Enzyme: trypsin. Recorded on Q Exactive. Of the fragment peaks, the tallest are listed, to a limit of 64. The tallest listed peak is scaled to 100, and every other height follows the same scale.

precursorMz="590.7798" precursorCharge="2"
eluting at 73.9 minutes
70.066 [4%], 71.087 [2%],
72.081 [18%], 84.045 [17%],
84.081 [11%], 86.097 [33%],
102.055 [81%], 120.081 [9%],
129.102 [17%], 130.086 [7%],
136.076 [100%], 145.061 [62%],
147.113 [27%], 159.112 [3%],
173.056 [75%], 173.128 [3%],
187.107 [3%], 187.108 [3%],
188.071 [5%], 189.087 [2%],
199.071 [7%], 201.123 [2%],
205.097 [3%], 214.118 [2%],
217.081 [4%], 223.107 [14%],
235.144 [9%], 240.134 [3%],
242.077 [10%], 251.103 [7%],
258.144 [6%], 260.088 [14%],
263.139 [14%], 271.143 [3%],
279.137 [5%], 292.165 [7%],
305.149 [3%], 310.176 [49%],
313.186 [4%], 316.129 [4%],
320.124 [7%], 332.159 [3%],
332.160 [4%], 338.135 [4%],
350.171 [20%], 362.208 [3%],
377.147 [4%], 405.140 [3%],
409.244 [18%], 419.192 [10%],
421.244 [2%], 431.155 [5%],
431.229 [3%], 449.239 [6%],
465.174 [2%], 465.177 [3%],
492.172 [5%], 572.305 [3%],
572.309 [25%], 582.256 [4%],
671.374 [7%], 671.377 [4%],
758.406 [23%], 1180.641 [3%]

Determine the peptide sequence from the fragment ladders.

The neutral mass of the precursor (m/z 590.7798, 2+) is 1179.545 Da.

The y series is read from the C-terminus and starts from water plus a proton (19.018):
y1 147.113: +128.095 = K
y2 310.176: +163.063 = Y
y3 409.244: +99.068 = V
y4 572.309: +163.065 = Y
y5 671.377: +99.068 = V
y6 758.406: +87.029 = S
Delta (MH+ - last y): 422.15 = a stretch of undetermined residues

Reading from the N-terminal end, the b series starts at a proton (1.007):
b 173.056: +172.049 = possibly D + G
b 260.088: +87.032 = S

From b 260.088, y 758.406 and the neutral mass: 163.07 = Y

What the steps support is (172.049 Da)SYSVYVYK; they leave the rest open.

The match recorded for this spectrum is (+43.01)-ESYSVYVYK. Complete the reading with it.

Gap 172.049 -> (+43.01)-E (172.048)
Calculated mass 1179.545 Da; observed 1179.545 Da.

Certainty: 0.90
Assigned peaks:
| m/z | ion |
|---|---|
| 72.081 | immonium V |
| 84.045 | immonium E-H2O |
| 84.081 | immonium K-NH3 |
| 102.055 | immonium E |
| 129.102 | y1-H2O+ |
| 130.086 | y1-NH3+ |
| 136.076 | immonium Y |
| 145.061 | a1+ |
| 147.113 | y1+ |
| 159.112 | int SV-CO |
| 173.056 | b1+ |
| 187.108 | int SV |
| 223.107 | int SY-CO |
| 235.144 | int VY-CO |
| 242.077 | b2-H2O+ |
| 251.103 | int SY |
| 260.088 | b2+ |
| 263.139 | int VY |
| 292.165 | y2-H2O+ |
| 310.176 | y2+ |
| 320.124 | int SYS-H2O |
| 332.160 | int YSV-H2O |
| 338.135 | int SYS |
| 350.171 | int YSV |
| 362.208 | int VYV |
| 405.140 | b3-H2O+ |
| 409.244 | y3+ |
| 449.239 | int SVYV |
| 492.172 | b4-H2O+ |
| 572.309 | y4+ |
| 671.377 | y5+ |
| 758.406 | y6+ |